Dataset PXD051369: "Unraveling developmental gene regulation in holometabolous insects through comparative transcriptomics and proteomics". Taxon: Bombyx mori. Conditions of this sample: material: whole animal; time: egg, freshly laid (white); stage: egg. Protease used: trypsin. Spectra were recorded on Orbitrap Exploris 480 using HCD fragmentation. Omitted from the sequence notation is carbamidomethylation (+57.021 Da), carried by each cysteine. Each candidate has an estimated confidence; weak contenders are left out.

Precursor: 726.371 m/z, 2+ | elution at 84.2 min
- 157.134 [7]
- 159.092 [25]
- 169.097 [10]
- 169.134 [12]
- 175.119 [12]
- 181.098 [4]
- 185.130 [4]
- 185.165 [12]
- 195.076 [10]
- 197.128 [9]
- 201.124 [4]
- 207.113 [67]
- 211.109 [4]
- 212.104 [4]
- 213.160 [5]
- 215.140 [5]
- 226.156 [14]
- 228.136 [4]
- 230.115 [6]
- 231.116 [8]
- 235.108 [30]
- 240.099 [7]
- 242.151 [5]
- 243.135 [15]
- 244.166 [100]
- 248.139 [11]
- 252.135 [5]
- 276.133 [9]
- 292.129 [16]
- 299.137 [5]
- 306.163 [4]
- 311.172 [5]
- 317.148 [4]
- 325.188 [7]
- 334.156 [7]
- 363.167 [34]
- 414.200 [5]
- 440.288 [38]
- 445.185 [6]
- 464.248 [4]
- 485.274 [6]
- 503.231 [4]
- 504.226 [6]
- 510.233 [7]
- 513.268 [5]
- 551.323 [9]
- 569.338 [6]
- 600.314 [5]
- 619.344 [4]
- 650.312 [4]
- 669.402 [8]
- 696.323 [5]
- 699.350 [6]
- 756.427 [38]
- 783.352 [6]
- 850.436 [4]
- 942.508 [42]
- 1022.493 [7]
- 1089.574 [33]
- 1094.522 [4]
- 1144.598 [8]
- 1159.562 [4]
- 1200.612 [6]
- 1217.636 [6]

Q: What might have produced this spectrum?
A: AYQFWSTQPVPK - 99%

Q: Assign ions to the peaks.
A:
- 159.09: immonium W
- 169.13: internal PV-28
- 197.13: internal PV
- 207.11: a(2)
- 212.10: internal TQ-18
- 226.16: y(2)-18
- 230.12: internal TQ
- 235.11: b(2)
- 244.17: y(2)
- 248.14: internal QF-28
- 276.13: internal QF
- 292.13: internal YQ
- 299.14: internal STQ-18
- 306.16: internal FW-28
- 317.15: internal STQ
- 325.19: internal QPV
- 334.16: internal FW
- 363.17: b(3)
- 414.20: internal STQP
- 440.29: y(4)
- 510.23: b(4)
- 551.32: y(5)-17
- 600.31: y(10)-18^2
- 669.40: y(6)
- 696.32: b(5)
- 756.43: y(7)
- 783.35: b(6)
- 942.51: y(8)
- 1089.57: y(9)
- 1200.61: y(10)-17
- 1217.64: y(10)